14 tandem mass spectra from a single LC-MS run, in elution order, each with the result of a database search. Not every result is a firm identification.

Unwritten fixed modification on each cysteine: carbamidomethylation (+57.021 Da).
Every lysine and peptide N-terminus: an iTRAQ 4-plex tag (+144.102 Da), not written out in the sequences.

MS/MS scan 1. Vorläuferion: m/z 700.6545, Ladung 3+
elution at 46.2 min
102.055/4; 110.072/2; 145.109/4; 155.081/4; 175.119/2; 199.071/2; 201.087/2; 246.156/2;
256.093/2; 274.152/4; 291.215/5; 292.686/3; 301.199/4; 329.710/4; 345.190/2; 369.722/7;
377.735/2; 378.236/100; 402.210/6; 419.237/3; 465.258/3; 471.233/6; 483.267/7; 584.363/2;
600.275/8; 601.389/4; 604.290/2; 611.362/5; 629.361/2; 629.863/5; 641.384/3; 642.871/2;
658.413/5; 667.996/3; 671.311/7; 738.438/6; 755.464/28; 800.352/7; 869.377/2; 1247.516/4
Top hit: EAGS[+79.9663]EAESSSADPGPGRK
Estimated confidence: 0.95
PTMs: phosphorylation on S4 | Molecular formula: C76[13C]6H135N24[15N]2O36P | Precursor error: +0.2 ppm | Matched intensity: 87% | Neutral mass: 2098.942 Da
Annotation:
291.215,y(1)
601.389,y(4)
301.199,y(4)++
658.413,y(5)
329.710,y(5)++
755.464,y(6)
378.236,y(6)++
274.152,b(1)
345.190,b(2)
402.210,b(3)
584.363,y(4)-NH3
292.686,y(4)-NH3++
641.384,y(5)-NH3
738.438,y(6)-NH3
369.722,y(6)-NH3++
869.377,y(16)-H2O++
471.233,b(4)-H3PO4
600.275,b(5)-H3PO4
671.311,b(6)-H3PO4
800.352,b(7)-H3PO4
1247.516,b(12)-H3PO4
246.156,a(1)
667.996,parent-H3PO4+++
155.081,int(PG)
201.087,int(EA)
465.258,int(PGPGR)
102.055,imm E
145.109,intact tag

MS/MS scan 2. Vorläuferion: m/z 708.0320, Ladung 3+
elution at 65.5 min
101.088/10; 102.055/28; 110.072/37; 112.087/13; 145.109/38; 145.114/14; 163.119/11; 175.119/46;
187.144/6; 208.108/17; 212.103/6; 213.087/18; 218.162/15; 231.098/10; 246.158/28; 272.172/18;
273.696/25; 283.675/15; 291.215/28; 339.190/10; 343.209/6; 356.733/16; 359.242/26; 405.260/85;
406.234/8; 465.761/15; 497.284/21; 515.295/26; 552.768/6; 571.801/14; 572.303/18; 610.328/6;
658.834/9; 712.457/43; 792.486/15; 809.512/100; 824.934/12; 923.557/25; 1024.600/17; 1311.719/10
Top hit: TLSS[+79.9663]PTGTETNPPKAPR
Estimated confidence: 0.75
Other candidates: TLS[+79.9663]SPTGTETNPPKAPR, probability 0.20
Too few site-determining ions to place the modification firmly.
Neutral mass: 2121.074 Da
Annotation (first sequence):
175.119,y(1)
272.172,y(2)
343.209,y(3)
712.457,y(5)
356.733,y(5)++
809.512,y(6)
405.260,y(6)++
923.557,y(7)
1024.600,y(8)
1311.719,y(11)
246.158,b(1)
359.242,b(2)
792.486,y(6)-NH3
515.295,b(4)-H3PO4
218.162,a(1)
212.103,int(NP)
213.087,int(TE-H2O)
231.098,int(TE)
102.055,imm E
112.087,imm R-NH3
145.109,intact tag

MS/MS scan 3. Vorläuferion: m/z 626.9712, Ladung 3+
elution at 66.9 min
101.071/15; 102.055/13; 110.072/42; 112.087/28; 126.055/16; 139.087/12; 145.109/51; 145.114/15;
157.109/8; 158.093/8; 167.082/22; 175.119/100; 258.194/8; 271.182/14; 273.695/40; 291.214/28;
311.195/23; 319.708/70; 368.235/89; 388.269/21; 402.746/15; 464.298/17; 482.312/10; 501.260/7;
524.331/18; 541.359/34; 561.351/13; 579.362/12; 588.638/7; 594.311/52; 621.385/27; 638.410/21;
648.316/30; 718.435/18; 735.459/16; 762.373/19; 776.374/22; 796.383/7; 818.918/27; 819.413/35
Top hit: ICTEQSNS[+79.9663]PPPIRR
Estimated confidence: 0.98
PTMs: phosphorylation on S8 | Molecular formula: C72[13C]3H128N24[15N]O27PS | Precursor error: -1.2 ppm | Matched intensity: 71% | Neutral mass: 1877.892 Da
Annotation:
175.119,y(1)
541.359,y(4)
271.182,y(4)++
638.410,y(5)
319.708,y(5)++
735.459,y(6)
368.235,y(6)++
258.194,b(1)
648.316,b(4)
776.374,b(5)
157.109,y(1)-H2O
158.093,y(1)-NH3
524.331,y(4)-NH3
621.385,y(5)-NH3
311.195,y(5)-NH3++
718.435,y(6)-NH3
402.746,y(7)-H3PO4++
762.373,y(13)-H3PO4++
501.260,b(3)-H2O
594.311,parent-H3PO4+++
464.298,int(PPIR)
561.351,int(PPPIR)
101.071,imm Q
102.055,imm E
112.087,imm R-NH3
145.109,intact tag

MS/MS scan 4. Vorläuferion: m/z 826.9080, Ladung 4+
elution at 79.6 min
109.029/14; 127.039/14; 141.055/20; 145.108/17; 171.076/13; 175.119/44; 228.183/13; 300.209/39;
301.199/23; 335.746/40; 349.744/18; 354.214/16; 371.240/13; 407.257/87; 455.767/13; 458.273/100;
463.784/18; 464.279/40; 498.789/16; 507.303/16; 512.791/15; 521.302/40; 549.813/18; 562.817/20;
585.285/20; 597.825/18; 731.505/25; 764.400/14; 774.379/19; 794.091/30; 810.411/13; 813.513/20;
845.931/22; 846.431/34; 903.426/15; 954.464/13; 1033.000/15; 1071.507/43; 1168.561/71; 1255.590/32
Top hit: KLS[+79.9663]VDNNTSATDYKSPPAENSDSPVR
Estimated confidence: 0.99
PTMs: phosphorylation on S3 | Molecular formula: C128[13C]9H223N37[15N]3O52P | Precursor error: +1.3 ppm | Matched intensity: 65% | Neutral mass: 3303.603 Da
Annotation:
175.119,y(1)
371.240,y(3)
458.273,y(4)
774.379,y(7)
903.426,y(8)
1071.507,y(10)
1168.561,y(11)
1255.590,y(12)
764.400,y(13)++
845.931,y(14)++
1033.000,y(18)++
354.214,y(3)-NH3
300.209,b(3)-H3PO4++
349.744,b(4)-H3PO4++
813.513,b(5)-H3PO4
407.257,b(5)-H3PO4++
464.279,b(6)-H3PO4++
521.302,b(7)-H3PO4++
145.108,intact tag
846.431,y(14)++ isotope

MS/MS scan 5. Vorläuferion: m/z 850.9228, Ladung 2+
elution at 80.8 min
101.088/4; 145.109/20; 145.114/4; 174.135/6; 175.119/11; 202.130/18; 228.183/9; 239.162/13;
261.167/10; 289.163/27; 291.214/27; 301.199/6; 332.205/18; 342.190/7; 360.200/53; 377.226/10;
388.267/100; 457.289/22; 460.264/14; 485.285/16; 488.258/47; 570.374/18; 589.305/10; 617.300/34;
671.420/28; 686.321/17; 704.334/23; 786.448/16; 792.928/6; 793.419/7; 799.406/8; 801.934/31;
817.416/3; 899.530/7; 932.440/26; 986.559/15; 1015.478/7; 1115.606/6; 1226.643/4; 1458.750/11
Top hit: GSAQESLDTIS[+79.9663]PK
Estimated confidence: 0.99
PTMs: phosphorylation on S11 | Molecular formula: C63[13C]6H118N17[15N]2O28P | Precursor error: +2.2 ppm | Matched intensity: 86% | Neutral mass: 1699.831 Da
Annotation:
291.214,y(1)
388.267,y(2)
202.130,b(1)
289.163,b(2)
360.200,b(3)
488.258,b(4)
617.300,b(5)
704.334,b(6)
817.416,b(7)
932.440,b(8)
457.289,y(3)-H3PO4
570.374,y(4)-H3PO4
671.420,y(5)-H3PO4
786.448,y(6)-H3PO4
899.530,y(7)-H3PO4
986.559,y(8)-H3PO4
1115.606,y(9)-H3PO4
342.190,b(3)-H2O
686.321,b(6)-H2O
799.406,b(7)-H2O
1015.478,b(9)-H2O
174.135,a(1)
261.167,a(2)
332.205,a(3)
460.264,a(4)
589.305,a(5)
801.934,parent-H3PO4++
145.109,intact tag

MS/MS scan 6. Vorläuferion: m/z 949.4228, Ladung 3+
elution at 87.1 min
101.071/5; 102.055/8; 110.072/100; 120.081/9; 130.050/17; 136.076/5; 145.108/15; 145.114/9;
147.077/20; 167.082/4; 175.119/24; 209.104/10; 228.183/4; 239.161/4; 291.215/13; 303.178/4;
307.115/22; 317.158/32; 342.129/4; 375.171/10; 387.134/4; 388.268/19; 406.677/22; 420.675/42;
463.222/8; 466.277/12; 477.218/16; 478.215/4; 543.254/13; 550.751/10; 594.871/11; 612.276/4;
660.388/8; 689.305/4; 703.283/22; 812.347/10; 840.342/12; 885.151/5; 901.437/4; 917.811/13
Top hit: GDPECHLFYNEQQETGGAHAQSVQ
Estimated confidence: 0.90
PTMs: only the fixed ones | Molecular formula: C117[13C]3H176N35[15N]O43S | Precursor error: -0.6 ppm | Matched intensity: 64% | Neutral mass: 2845.247 Da
Annotation:
147.077,y(1)
317.158,b(2)
543.254,b(4)
703.283,b(5)
840.342,b(6)
420.675,b(6)++
477.218,b(7)++
550.751,b(8)++
689.305,b(10)++
130.050,y(1)-NH3
812.347,a(6)
209.104,int(AH)
342.129,int(DPE)
387.134,int(PEC)
101.071,imm Q
102.055,imm E
110.072,imm H
120.081,imm F
136.076,imm Y
145.108,intact tag

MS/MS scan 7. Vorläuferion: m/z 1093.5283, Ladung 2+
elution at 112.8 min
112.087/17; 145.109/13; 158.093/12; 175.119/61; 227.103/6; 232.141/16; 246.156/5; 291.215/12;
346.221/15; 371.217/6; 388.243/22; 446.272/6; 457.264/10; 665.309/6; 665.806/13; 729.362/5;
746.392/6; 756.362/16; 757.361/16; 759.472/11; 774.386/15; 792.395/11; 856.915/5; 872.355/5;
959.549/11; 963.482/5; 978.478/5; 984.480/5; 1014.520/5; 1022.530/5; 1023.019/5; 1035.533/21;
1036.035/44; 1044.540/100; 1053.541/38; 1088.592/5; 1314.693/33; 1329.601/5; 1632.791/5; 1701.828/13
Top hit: SRS[+79.9663]TSEPEEAELSLSLAR
Estimated confidence: 0.75
Other candidates: SRSTS[+79.9663]EPEEAELSLSLAR, probability 0.10; SRST[+79.9663]SEPEEAELSLSLAR, probability 0.10
Too few site-determining ions to place the modification firmly.
Neutral mass: 2185.042 Da
Annotation (first sequence):
175.119,y(1)
246.156,y(2)
446.272,y(4)
759.472,y(7)
959.549,y(9)
1088.592,y(10)
1314.693,y(12)
232.141,b(1)
388.243,b(2)
872.355,b(6)
158.093,y(1)-NH3
371.217,b(2)-NH3
457.264,b(3)-H3PO4
774.386,b(6)-H3PO4
1329.601,b(11)-H3PO4
665.309,b(11)-H3PO4++
1044.540,parent-H3PO4++
227.103,int(EP)
112.087,imm R-NH3
145.109,intact tag

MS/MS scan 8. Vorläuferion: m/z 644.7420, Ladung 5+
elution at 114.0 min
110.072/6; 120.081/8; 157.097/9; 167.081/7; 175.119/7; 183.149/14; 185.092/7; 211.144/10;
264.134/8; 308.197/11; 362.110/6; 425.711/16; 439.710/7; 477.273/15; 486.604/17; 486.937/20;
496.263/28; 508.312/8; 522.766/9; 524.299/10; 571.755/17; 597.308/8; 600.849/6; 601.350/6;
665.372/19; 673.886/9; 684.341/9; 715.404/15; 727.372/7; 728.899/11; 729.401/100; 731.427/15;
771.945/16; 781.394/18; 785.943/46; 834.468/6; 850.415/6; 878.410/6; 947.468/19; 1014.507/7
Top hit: AKQDLRAEEQLPPLLSPPS[+79.9663]PSTPHSR
Estimated confidence: 0.99
PTMs: phosphorylation on S19 | Molecular formula: C132[13C]6H228N39[15N]2O45P | Precursor error: +1.4 ppm | Matched intensity: 81% | Neutral mass: 3218.674 Da
Annotation:
175.119,y(1)
496.263,y(4)
597.308,y(5)
684.341,y(6)
781.394,y(7)
571.755,y(10)++
731.427,b(4)
600.849,b(8)++
665.372,b(9)++
729.401,b(10)++
486.604,b(10)+++
785.943,b(11)++
524.299,b(11)+++
834.468,b(12)++
850.415,y(8)-H3PO4
425.711,y(8)-H3PO4++
947.468,y(9)-H3PO4
522.766,y(10)-H3PO4++
157.097,int(SP-CO)
167.081,int(SP-H2O)
183.149,int(LP-CO)
185.092,int(SP)
211.144,int(LP)
308.197,int(LPP)
362.110,int(PPS[+79.9663])
508.312,int(PPLLS)
110.072,imm H
486.937,b(10)+++ isotope
601.350,b(8)++ isotope

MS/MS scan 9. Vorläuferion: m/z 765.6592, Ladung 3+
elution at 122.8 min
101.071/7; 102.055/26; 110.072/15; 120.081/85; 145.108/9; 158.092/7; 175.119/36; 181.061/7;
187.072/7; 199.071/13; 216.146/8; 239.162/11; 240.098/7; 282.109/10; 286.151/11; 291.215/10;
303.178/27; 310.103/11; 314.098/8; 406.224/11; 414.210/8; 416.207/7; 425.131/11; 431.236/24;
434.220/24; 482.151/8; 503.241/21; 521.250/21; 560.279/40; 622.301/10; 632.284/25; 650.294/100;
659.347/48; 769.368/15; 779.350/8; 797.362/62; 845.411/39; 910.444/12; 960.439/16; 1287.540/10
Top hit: ASMSEFLES[+79.9663]EDGEVEQQR
Estimated confidence: 0.99
PTMs: phosphorylation on S9 | Molecular formula: C88[13C]3H144N24[15N]O40PS | Precursor error: +1.1 ppm | Matched intensity: 87% | Neutral mass: 2293.956 Da
Annotation:
175.119,y(1)
431.236,y(3)
560.279,y(4)
659.347,y(5)
845.411,y(7)
960.439,y(8)
216.146,b(1)
303.178,b(2)
434.220,b(3)
521.250,b(4)
650.294,b(5)
797.362,b(6)
910.444,b(7)
158.092,y(1)-NH3
286.151,y(2)-NH3
414.210,y(3)-NH3
1287.540,y(11)-H3PO4
416.207,b(3)-H2O
503.241,b(4)-H2O
632.284,b(5)-H2O
779.350,b(6)-H2O
406.224,a(3)
622.301,a(5)
769.368,a(6)
187.072,int(GE)
101.071,imm Q
102.055,imm E
120.081,imm F
145.108,intact tag

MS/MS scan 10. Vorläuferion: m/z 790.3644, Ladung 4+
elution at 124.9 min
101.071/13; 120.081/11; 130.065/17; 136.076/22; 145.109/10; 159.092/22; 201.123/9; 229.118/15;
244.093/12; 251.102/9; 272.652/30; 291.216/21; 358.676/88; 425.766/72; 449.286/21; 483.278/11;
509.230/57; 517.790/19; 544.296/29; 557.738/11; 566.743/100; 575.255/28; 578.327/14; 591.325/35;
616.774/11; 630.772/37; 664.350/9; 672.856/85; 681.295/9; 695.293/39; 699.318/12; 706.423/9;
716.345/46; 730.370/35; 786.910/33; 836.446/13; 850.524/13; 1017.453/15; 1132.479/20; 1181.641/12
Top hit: GRADGDWDDQEVLDYFS[+79.9663]DKESAK
Estimated confidence: 0.99
PTMs: phosphorylation on S17 | Molecular formula: C125[13C]9H201N33[15N]3O50P | Precursor error: +1.3 ppm | Matched intensity: 91% | Neutral mass: 3157.428 Da
Annotation:
291.216,y(1)
449.286,y(3)
578.327,y(4)
850.524,y(5)
425.766,y(5)++
483.278,y(6)++
544.296,b(4)
272.652,b(4)++
716.345,b(6)
358.676,b(6)++
1017.453,b(8)
509.230,b(8)++
1132.479,b(9)
566.743,b(9)++
630.772,b(10)++
695.293,b(11)++
517.790,y(7)-H3PO4++
1181.641,y(8)-H3PO4
591.325,y(8)-H3PO4++
672.856,y(9)-H3PO4++
730.370,y(10)-H3PO4++
786.910,y(11)-H3PO4++
836.446,y(12)-H3PO4++
699.318,b(6)-NH3
557.738,b(9)-H2O++
201.123,int(EV-CO)
229.118,int(EV)
244.093,int(DQ)
101.071,imm Q
120.081,imm F
136.076,imm Y
159.092,imm W
145.109,intact tag

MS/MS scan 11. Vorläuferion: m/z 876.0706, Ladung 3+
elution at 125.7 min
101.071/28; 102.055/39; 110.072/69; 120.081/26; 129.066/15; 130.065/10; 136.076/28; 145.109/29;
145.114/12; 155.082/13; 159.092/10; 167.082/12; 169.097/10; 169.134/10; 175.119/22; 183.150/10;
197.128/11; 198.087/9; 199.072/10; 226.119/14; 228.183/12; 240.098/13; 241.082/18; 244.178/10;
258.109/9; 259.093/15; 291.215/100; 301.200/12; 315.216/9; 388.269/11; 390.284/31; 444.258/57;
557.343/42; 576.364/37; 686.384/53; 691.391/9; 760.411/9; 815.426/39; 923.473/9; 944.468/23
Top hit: VAELEEEQSQGSSSYS[+79.9663]DWVK
Estimated confidence: 0.80
Neutral mass: 2625.190 Da
Annotation:
291.215,y(1)
390.284,y(2)
576.364,y(3)
691.391,y(4)
244.178,b(1)
315.216,b(2)
444.258,b(3)
557.343,b(4)
686.384,b(5)
815.426,b(6)
944.468,b(7)
760.411,y(5)-H3PO4
923.473,y(6)-H3PO4
240.098,int(EQ-H2O)
241.082,int(EE-H2O)
258.109,int(EQ)
259.093,int(EE)
101.071,imm Q
102.055,imm E
136.076,imm Y
159.092,imm W
145.109,intact tag

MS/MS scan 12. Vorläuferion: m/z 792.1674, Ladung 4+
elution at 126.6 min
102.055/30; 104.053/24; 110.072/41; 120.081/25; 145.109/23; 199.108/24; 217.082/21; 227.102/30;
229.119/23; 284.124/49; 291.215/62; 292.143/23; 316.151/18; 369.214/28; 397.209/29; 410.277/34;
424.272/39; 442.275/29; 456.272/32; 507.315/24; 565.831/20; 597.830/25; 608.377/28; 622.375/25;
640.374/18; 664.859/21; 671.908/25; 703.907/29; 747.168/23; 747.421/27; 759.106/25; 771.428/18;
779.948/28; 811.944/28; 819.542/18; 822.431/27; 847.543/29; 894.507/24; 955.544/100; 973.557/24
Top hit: M[+15.9949]LPKHPEGIVSEVEMLSS[+79.9663]QERIK
Estimated confidence: 0.65
Other candidates: M[+15.9949]LPKHPEGIVSEVEMLS[+79.9663]SQERIK, probability 0.25
Too few site-determining ions to place the modification firmly.
Neutral mass: 3164.640 Da
Annotation (first sequence):
291.215,y(1)
292.143,b(1)
456.272,b(5)++
597.830,b(8)++
703.907,b(10)++
747.421,b(11)++
811.944,b(12)++
973.557,y(7)-H3PO4
847.543,b(5)-CH4SO
894.507,b(5)-NH3
284.124,int(PEG)
316.151,int(VSE)
397.209,int(PEGI)
507.315,int(PKH)
102.055,imm E
104.053,imm M
110.072,imm H
145.109,intact tag

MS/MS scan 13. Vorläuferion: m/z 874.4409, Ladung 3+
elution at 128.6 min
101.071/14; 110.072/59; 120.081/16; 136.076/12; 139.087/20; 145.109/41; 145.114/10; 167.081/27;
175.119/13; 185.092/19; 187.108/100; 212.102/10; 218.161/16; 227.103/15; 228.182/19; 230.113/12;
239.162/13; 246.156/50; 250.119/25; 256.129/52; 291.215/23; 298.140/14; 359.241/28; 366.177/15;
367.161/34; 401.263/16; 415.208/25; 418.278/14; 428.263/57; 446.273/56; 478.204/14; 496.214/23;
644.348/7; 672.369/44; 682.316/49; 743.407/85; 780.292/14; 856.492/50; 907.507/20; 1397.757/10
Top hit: TISPEALLTQQDKQPGGSQS[+79.9663]PA
Estimated confidence: 0.85
PTMs: phosphorylation on S20 | Molecular formula: C103[13C]6H182N29[15N]2O41P | Precursor error: +0.7 ppm | Matched intensity: 69% | Neutral mass: 2620.301 Da
Annotation:
187.108,y(2)
780.292,y(8)
246.156,b(1)
359.241,b(2)
446.273,b(3)
672.369,b(5)
743.407,b(6)
856.492,b(7)
256.129,y(3)-H3PO4
682.316,y(8)-H3PO4
428.263,b(3)-H2O
218.161,a(1)
418.278,a(3)
167.081,int(SP-H2O)
185.092,int(SP)
212.102,int(PGG)
227.103,int(PE)
230.113,int(TQ)
298.140,int(PEA)
401.263,int(KQ)
644.348,int(QQDK)
101.071,imm Q
145.109,intact tag

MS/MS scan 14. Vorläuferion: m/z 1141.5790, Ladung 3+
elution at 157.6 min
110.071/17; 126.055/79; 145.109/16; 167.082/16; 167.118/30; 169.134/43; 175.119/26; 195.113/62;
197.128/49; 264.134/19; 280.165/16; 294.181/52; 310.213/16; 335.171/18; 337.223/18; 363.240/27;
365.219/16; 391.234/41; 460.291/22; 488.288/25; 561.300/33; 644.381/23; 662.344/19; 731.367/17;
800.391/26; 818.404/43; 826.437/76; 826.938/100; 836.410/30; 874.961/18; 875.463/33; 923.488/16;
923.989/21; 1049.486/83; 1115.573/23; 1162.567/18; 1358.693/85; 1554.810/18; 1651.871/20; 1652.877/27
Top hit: VSTETSSPLS[+79.9663]PPAVPPPPVPVLPGTSSSQTER
Estimated confidence: 0.80
Other candidates: VSTETSS[+79.9663]PLSPPAVPPPPVPVLPGTSSSQTER, probability 0.05
Too few site-determining ions to place the modification firmly.
Neutral mass: 3421.715 Da
Annotation (first sequence):
175.119,y(1)
1049.486,y(10)
1162.567,y(11)
1358.693,y(13)
1554.810,y(15)
1651.871,y(16)
826.437,y(16)++
874.961,y(17)++
923.488,y(18)++
561.300,b(4)
662.344,b(5)
836.410,b(7)
731.367,b(6)-H2O
818.404,b(7)-H2O
1115.573,b(10)-H3PO4
294.181,int(VPP)
310.213,int(PVL)
365.219,int(PPAV)
391.234,int(VPPP)
488.288,int(PPPPV)
145.109,intact tag
826.938,y(16)++ isotope
875.463,y(17)++ isotope
923.989,y(18)++ isotope
1652.877,y(16) isotope

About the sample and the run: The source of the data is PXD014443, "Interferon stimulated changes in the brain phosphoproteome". Sampled organism(s): Mus musculus. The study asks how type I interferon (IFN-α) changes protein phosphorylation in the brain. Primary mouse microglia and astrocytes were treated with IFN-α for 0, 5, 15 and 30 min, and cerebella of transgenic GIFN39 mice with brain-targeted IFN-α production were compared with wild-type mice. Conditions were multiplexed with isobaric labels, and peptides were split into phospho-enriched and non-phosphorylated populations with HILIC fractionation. Sample details: material: primary astrocytes; extract: singly phosphorylated peptides; fraction: 2. Proteolysis was carried out with trypsin. What were the spectra measured on? Q Exactive.